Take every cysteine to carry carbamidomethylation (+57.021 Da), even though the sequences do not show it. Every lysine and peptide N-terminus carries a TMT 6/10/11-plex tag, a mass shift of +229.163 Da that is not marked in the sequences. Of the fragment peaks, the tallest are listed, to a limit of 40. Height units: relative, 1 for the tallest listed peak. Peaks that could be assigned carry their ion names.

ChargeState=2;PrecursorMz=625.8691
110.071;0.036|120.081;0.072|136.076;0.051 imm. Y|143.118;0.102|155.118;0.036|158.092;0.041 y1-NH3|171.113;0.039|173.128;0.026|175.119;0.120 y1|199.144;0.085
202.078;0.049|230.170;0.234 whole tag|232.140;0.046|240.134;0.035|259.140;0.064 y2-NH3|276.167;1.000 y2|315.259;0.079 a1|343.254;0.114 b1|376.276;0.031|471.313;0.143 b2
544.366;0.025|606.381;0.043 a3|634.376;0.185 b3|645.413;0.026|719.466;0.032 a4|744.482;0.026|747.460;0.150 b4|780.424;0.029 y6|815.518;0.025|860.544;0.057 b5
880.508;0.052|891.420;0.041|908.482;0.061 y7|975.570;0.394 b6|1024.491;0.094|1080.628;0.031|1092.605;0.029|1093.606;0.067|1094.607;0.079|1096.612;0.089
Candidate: IQYLIDTR - 50%; IQYIIDTR - 50%
The I/L forms fit the peaks equally well.
Measured neutral mass: 1249.724 Da

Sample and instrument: Sample from Chryseobacterium sp. P567. Experimental condition: strain: WX1; material: cells; time: 24 h; medium: doxycycline degradation medium. Digestion: trypsin. Instrument: Orbitrap Exploris 480 (fragmentation by HCD).